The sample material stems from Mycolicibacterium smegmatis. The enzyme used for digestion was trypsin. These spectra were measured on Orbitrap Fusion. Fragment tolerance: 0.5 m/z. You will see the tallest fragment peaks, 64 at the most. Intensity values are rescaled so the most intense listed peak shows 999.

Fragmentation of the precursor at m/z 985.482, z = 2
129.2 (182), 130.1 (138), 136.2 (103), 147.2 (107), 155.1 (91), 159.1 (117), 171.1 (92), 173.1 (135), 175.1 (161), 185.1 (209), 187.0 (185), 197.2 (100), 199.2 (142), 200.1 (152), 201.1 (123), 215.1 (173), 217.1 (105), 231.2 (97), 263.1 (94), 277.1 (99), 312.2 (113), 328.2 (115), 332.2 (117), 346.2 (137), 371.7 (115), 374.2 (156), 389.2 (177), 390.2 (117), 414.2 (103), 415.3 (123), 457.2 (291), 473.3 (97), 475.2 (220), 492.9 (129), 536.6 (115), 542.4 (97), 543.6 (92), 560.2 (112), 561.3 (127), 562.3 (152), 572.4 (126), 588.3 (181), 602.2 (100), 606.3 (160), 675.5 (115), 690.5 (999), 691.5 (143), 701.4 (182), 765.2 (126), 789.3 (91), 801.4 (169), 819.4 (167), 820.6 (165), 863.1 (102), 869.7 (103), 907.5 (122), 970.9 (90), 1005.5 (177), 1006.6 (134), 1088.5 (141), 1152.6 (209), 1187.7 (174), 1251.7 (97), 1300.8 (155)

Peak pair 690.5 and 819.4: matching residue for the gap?
Here the gap is 128.9, a match for glutamate (E) with its residue mass of 129.0.

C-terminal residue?
The residue is lysine (K).

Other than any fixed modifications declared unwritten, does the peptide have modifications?
Yes, it carries oxidation on M8.

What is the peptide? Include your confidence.
  EFDTLLVM(ox)SVEPGFGGQK 99%

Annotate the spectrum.
| m/z | ion |
|---|---|
| 129.2 | y1-H2O |
| 147.2 | y1 |
| 277.1 | b2 |
| 332.2 | y3 |
| 374.2 | b3-H2O |
| 389.2 | y4 |
| 475.2 | b4-H2O |
| 588.3 | b5-H2O |
| 606.3 | b5 |
| 690.5 | y7 |
| 691.5 | y7+i |
| 701.4 | b6-H2O |
| 801.4 | y8-H2O or b7-NH3 |
| 819.4 | y8 |
| 1005.5 | y10 |
| 1006.6 | y10+i |
| 1152.6 | y11 |
| 1251.7 | y12 |

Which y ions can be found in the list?
y1, y3, y4, y7, y8, y10, y11 and y12.

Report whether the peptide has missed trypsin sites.
It has none.